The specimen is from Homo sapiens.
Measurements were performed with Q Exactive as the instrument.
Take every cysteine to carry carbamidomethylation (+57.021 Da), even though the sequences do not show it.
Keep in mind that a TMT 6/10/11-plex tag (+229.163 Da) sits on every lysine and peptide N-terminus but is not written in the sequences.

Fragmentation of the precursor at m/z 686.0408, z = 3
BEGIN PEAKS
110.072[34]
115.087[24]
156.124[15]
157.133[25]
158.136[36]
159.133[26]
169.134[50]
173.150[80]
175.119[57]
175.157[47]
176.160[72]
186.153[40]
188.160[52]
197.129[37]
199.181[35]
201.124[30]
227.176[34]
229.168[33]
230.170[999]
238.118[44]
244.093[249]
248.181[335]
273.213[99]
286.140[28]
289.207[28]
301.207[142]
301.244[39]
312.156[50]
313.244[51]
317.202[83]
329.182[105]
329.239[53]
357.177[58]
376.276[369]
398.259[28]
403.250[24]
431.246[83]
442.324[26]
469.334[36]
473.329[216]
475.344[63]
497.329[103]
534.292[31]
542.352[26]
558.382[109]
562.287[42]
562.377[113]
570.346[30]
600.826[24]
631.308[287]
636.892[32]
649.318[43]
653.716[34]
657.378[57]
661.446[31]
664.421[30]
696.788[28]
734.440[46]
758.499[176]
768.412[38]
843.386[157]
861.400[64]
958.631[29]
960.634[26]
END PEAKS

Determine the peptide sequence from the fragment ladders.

Precursor neutral mass is 2055.101 Da (m/z 686.0408, charge state 3+).

y series, reading in from the C-terminus, initial value water plus a proton (19.018):
y1 376.276: +357.258 = K(+229.16)
y2 475.344: +99.068 = V
y3 562.377: +87.033 = S
y4 661.446: +99.069 = V
y5 758.499: +97.053 = P
From the last y ion to the intact peptide (MH+): 1297.61 = unidentified residues

Starting from a proton (1.007), the b series reads from the N-terminus:
b1 317.202: +316.195 = S with the terminal +229.16
b2 431.246: +114.044 = N
b3 562.287: +131.041 = M

Given the precursor mass, the b ion at 562.287 and the y ion at 758.499 break bonds that are 736.33 apart: unidentified residues

Combined: SNM<gap 736.33>PVSVK. These steps give only the mass of each gap.

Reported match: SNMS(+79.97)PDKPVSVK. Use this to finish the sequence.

S(+79.97)PDK(+229.16) weighs 736.336, for the gap of 736.33.
Total: 2055.104 Da calculated, 2055.101 Da from the precursor.

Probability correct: 99%
Fragment assignments: whole tag 230.170, a1 289.207, b1 317.202, y1 376.276, a2 403.250, b2 431.246, y2 475.344, a3 534.292, y6^2+ 558.382, b3 562.287, y3 562.377, int(PDK) 570.346, b7-H3PO4^2+ 600.826, b4-H3PO4 631.308, y4 661.446, y8^2+ 664.421, y5 758.499, b6-H3PO4 843.386